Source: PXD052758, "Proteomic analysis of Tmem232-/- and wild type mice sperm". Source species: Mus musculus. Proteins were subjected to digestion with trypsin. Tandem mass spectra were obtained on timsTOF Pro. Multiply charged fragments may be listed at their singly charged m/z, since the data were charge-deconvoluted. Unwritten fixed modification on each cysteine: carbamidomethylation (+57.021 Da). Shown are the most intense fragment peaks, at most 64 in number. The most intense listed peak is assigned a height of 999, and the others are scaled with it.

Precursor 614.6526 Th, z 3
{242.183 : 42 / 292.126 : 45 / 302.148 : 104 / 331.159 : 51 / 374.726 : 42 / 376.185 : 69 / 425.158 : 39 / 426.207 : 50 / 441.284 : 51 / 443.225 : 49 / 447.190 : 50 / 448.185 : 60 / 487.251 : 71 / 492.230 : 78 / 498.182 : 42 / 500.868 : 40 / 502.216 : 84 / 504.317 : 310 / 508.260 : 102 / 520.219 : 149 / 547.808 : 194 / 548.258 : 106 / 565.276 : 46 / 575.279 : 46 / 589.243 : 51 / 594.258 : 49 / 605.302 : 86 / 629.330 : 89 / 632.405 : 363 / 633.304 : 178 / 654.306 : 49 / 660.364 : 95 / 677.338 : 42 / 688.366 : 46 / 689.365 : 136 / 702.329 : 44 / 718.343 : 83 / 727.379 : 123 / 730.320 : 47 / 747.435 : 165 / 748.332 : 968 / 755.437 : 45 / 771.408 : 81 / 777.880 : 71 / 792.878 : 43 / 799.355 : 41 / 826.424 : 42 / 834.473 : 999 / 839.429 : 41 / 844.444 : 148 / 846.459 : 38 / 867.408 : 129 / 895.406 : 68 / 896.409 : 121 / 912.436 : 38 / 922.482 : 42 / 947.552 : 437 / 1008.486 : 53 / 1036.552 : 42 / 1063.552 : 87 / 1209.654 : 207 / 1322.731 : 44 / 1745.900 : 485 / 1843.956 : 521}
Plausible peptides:
1. PGFSMLDFLSDKPFIK - very high
Mods: none; Bond coverage: 12 of 15; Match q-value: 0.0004; Protein match: Adipocyte plasma membrane-associated protein (Apmap, Q9D7N9); Termini: one end was not made by the enzyme
Annotated peaks: 834.473 = y7 | 748.332 = b7 | 947.552 = y8 | 632.405 = y5 | 504.317 = y4 | 1209.654 = y10 | 547.808 = y9++ | 633.304 = b6 | 747.435 = y6 | 520.219 = b5 | 844.444 = y14++ | 867.408 = a8 | 727.379 = y12++ | 302.148 = b3 | 502.216 = b5-H2O | 718.343 = b13++ | 492.230 = a5 | 376.185 = int. LDF | 895.406 = b8 | 1008.486 = b9 | 331.159 = int. SDK | 447.190 = int. SMLD | 730.320 = b7-H2O | 292.126 = int. GFS | 1322.731 = y11 | 242.183 = y2-H2O | 839.429 = b15-H2O++